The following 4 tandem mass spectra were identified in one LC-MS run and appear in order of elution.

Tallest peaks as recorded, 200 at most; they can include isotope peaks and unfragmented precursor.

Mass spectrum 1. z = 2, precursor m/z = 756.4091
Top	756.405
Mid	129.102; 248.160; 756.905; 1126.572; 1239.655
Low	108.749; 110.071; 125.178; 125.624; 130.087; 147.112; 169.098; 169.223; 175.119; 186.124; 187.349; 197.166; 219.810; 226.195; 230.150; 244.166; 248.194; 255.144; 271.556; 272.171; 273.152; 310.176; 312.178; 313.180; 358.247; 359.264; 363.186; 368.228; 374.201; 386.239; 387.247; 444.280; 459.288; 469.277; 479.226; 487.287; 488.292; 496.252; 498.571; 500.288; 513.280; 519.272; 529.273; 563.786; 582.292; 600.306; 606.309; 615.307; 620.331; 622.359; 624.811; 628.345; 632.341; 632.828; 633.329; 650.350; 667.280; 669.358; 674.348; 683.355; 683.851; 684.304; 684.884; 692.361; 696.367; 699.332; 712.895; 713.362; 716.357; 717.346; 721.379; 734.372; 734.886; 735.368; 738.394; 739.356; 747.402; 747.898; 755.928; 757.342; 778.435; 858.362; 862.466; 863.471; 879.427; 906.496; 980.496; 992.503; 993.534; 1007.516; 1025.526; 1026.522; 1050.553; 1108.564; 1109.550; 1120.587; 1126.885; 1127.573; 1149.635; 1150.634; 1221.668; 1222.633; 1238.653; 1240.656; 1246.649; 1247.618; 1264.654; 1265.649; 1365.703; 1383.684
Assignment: SGKLTYKQSGVDTK
Posterior probability: 99%
Ions assigned: 147.112 y1 +K, 248.160 y2 +T, 363.186 y3 +D, 519.272 y5 +GV, 606.309 y6 +S, 734.372 y7 +Q, 862.466 y8 +K, 1025.526 y9 +Y, 1126.572 y10 +T, 563.786 y10^2, 1239.655 y11 +L, 620.331 y11^2, 712.895 y13^2 +GK, 273.152 b3 +SGK, 386.239 b4 +L, 487.287 b5 +T, 650.350 b6 +Y, 778.435 b7 +K, 906.496 b8 +Q, 993.534 b9 +S, 1050.553 b10 +G, 1149.635 b11 +V, 1264.654 b12 +D, 632.828 b12^2, 1365.703 b13 +T, 683.355 b13^2, 129.102 y1-H2O, 130.087 y1-NH3, 230.150 y2-H2O, 716.357 y7-H2O, 717.346 y7-NH3, 1007.516 y9-H2O, 1108.564 y10-H2O, 1109.550 y10-NH3, 1222.633 y11-NH3, 255.144 b3-H2O, 368.228 b4-H2O, 469.277 b5-H2O, 632.341 b6-H2O, 1246.649 b12-H2O, 1247.618 b12-NH3, 674.348 b13-H2O^2, 358.247 a4, 459.288 a5, 622.359 a6, 747.402 p-H2O^2, 756.405 p^2, 186.124 int GK, 488.292 b5 isotope, 633.329 b12^2 isotope, 683.851 b13^2 isotope, 747.898 p-H2O^2 isotope, 756.905 p^2 isotope, 863.471 y8 isotope, 1026.522 y9 isotope, 1127.573 y10 isotope, 1150.634 b11 isotope, 1240.656 y11 isotope, 1265.649 b12 isotope

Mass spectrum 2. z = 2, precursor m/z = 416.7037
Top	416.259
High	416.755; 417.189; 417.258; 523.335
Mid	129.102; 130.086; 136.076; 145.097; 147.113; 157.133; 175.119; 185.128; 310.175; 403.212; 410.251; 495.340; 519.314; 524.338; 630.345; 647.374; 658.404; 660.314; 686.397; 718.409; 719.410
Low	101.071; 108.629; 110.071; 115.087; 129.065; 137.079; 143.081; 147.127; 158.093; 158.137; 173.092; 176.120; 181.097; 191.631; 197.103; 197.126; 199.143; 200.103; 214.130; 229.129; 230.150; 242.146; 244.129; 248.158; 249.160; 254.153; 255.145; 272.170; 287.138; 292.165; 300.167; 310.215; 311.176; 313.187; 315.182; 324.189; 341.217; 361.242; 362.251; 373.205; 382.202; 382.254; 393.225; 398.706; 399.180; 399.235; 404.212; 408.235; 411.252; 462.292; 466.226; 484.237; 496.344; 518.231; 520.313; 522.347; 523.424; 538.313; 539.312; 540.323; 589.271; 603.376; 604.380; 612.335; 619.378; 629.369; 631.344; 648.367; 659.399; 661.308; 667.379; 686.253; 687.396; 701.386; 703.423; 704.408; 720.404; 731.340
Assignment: TAAADPMR
Posterior probability: 85%
Ions assigned: 175.119 y1 +R, 403.212 y3 +PM, 518.231 y4 +D, 589.271 y5 +A, 660.314 y6 +A, 731.340 y7 +A, 173.092 b2 +TA, 244.129 b3 +A, 158.093 y1-NH3, 145.097 a2, 176.120 y1 isotope, 404.212 y3 isotope
Likely co-fragmented peptide: IAQGTLTK (2+, m/z 416.25): 147.113 y1, 185.128 b2, 248.158 y2, 313.187 b3, 361.242 y3, 462.292 y4, 519.314 y5, 647.374 y6, 718.409 y7

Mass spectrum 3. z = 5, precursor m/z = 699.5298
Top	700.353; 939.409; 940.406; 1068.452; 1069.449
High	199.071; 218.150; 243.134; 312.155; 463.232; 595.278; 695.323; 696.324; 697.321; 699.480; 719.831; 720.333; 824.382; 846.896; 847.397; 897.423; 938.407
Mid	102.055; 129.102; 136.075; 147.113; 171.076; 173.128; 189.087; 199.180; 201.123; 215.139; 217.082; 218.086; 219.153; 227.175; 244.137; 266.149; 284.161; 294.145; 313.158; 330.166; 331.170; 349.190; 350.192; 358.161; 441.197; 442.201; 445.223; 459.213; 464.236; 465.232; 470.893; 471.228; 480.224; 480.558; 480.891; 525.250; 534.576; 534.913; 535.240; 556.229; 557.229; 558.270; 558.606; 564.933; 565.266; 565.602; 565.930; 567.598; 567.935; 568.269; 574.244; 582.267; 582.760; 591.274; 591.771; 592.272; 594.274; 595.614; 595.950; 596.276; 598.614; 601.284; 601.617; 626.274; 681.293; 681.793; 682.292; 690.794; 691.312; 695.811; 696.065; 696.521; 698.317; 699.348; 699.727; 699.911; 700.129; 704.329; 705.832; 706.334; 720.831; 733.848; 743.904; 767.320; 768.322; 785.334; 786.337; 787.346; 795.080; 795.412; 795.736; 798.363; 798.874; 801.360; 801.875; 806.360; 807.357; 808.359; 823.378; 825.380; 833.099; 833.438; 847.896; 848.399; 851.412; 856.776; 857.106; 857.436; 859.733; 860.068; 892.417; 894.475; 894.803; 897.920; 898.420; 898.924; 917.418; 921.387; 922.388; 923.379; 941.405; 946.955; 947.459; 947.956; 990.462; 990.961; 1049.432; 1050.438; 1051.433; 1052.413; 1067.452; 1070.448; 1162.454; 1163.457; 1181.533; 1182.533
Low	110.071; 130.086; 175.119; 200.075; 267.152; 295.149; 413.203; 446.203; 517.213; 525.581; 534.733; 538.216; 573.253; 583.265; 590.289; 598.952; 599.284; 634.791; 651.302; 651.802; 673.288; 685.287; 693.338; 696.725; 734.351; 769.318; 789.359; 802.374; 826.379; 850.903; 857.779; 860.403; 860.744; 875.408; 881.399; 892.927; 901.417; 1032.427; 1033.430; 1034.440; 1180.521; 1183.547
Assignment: GVNRHESHPETGHYVTPEQMEEEVRMMKR
Posterior probability: 90%
Ions assigned: 175.119 y1 +R, 733.848 y11^2, 798.363 y12^2 +E, 846.896 y13^2 +P, 564.933 y13^3, 897.423 y14^2 +T, 598.614 y14^3, 946.955 y15^2 +V, 859.733 y21^3, 693.338 b6, 459.213 b8^2 +SH, 651.302 b12^2, 719.831 b13^2 +H, 480.224 b13^3, 801.360 b14^2 +Y, 534.576 b14^3, 850.903 b15^2 +V, 567.598 b15^3, 901.417 b16^2 +T, 601.284 b16^3, 789.359 y12-H2O^2, 892.417 b16-H2O^2, 129.102 a2, 358.161 int EEV, 102.055 immonium E, 110.071 immonium H, 136.075 immonium Y, 480.558 b13^3 isotope, 480.891 b13^3 2nd isotope, 534.913 b14^3 isotope, 565.266 y13^3 isotope, 565.602 y13^3 2nd isotope, 567.935 b15^3 isotope, 568.269 b15^3 2nd isotope, 598.952 y14^3 isotope, 599.284 y14^3 2nd isotope, 601.617 b16^3 isotope, 651.802 b12^2 isotope, 720.333 b13^2 isotope, 720.831 b13^2 2nd isotope, 734.351 y11^2 isotope, 847.397 y13^2 isotope, 847.896 y13^2 2nd isotope, 848.399 y13^2 3rd isotope, 851.412 b15^2 isotope, 860.068 y21^3 isotope, 860.403 y21^3 2nd isotope, 860.744 y21^3 3rd isotope, 892.927 b16-H2O^2 isotope, 897.920 y14^2 isotope, 898.420 y14^2 2nd isotope, 898.924 y14^2 3rd isotope, 947.459 y15^2 isotope, 947.956 y15^2 2nd isotope
Likely co-fragmented peptide: ESLEDQTMNMAK (2+, m/z 698.81): 147.113 y1, 217.082 b2, 218.150 y2, 330.166 b3, 349.190 y3, 463.232 y4, 594.274 y5, 695.323 y6, 823.378 y7, 938.407 y8, 1067.452 y9

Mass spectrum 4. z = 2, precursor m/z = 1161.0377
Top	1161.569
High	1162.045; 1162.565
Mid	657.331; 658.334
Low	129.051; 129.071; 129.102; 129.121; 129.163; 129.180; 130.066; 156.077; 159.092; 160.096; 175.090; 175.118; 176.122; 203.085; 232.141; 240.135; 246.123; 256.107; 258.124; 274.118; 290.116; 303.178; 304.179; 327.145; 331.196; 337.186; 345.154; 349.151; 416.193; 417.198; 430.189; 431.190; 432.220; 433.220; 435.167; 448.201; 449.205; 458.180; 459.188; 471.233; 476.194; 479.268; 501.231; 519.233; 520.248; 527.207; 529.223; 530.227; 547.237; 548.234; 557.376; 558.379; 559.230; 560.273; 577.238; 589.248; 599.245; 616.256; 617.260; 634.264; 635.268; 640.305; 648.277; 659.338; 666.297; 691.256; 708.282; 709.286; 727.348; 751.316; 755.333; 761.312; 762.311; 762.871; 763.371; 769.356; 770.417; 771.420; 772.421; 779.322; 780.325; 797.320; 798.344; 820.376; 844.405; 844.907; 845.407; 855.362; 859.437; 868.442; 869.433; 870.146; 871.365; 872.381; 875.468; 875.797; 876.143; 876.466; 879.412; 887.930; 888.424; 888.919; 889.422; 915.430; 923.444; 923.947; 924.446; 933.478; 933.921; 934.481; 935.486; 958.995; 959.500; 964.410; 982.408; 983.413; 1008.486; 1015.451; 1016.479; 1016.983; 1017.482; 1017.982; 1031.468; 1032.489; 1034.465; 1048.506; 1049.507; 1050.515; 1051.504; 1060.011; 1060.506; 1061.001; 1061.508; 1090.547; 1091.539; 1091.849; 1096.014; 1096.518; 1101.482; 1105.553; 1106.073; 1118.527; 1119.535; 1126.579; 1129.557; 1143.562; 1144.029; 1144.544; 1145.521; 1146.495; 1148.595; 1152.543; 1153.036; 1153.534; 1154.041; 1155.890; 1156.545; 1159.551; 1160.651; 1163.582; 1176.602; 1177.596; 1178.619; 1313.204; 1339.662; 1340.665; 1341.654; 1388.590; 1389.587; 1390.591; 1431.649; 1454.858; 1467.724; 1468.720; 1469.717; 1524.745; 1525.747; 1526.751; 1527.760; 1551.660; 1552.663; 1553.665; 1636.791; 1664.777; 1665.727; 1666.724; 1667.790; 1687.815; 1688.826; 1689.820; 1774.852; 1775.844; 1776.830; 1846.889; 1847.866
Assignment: MASWASYGQYKDYLPQEAGR
Posterior probability: 99%
Ions assigned: 175.118 y1 +R, 232.141 y2 +G, 303.178 y3 +A, 432.220 y4 +E, 560.273 y5 +Q, 657.331 y6 +P, 770.417 y7 +L, 933.478 y8 +Y, 1048.506 y9 +D, 1176.602 y10 +K, 1339.662 y11 +Y, 1467.724 y12 +Q, 1524.745 y13 +G, 762.871 y13^2, 1687.815 y14 +Y, 844.405 y14^2, 1774.852 y15 +S, 887.930 y15^2, 923.444 y16^2 +A, 1016.479 y17^2 +W, 1060.011 y18^2 +S, 203.085 b2 +MA, 290.116 b3 +S, 476.194 b4 +W, 547.237 b5 +A, 634.264 b6 +S, 797.320 b7 +Y, 982.408 b9 +GQ, 1388.590 b12 +YKD, 1551.660 b13 +Y, 640.305 y6-NH3, 1031.468 y9-NH3, 879.412 y15-NH3^2, 458.180 b4-H2O, 529.223 b5-H2O, 616.256 b6-H2O, 779.322 b7-H2O, 964.410 b9-H2O, 175.090 a2, 448.201 a4, 246.123 int SW-CO, 256.107 int SW-H2O, 258.124 int WA, 274.118 int SW, 327.145 int ASW-H2O, 345.154 int ASW, 349.151 int YGQ, 416.193 int ASWA, 159.092 immonium W, 160.096 immonium W isotope, 176.122 y1 isotope, 304.179 y3 isotope, 417.198 int ASWA isotope, 433.220 y4 isotope, 449.205 a4 isotope, 459.188 b4-H2O isotope, 530.227 b5-H2O isotope, 635.268 b6 isotope, 658.334 y6 isotope, 659.338 y6 2nd isotope, 771.420 y7 isotope, 772.421 y7 2nd isotope, 780.325 b7-H2O isotope, 844.907 y14^2 isotope, 845.407 y14^2 2nd isotope, 934.481 y8 isotope, 935.486 y8 2nd isotope, 1049.507 y9 isotope, 1050.515 y9 2nd isotope, 1177.596 y10 isotope, 1525.747 y13 isotope, 1526.751 y13 2nd isotope, 1527.760 y13 3rd isotope, 1552.663 b13 isotope, 1553.665 b13 2nd isotope

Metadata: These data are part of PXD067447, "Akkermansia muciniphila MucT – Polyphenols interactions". Species sampled: Akkermansia muciniphila ATCC BAA-835. Conditions of this sample: strain: MucT (ATCC BAA-835); material: cells; medium: basal medium; treatment: vehicle control; time: 21 h. The proteins underwent trypsin digestion. The instrument in this experiment was Orbitrap Exploris 480; ions were fragmented by HCD.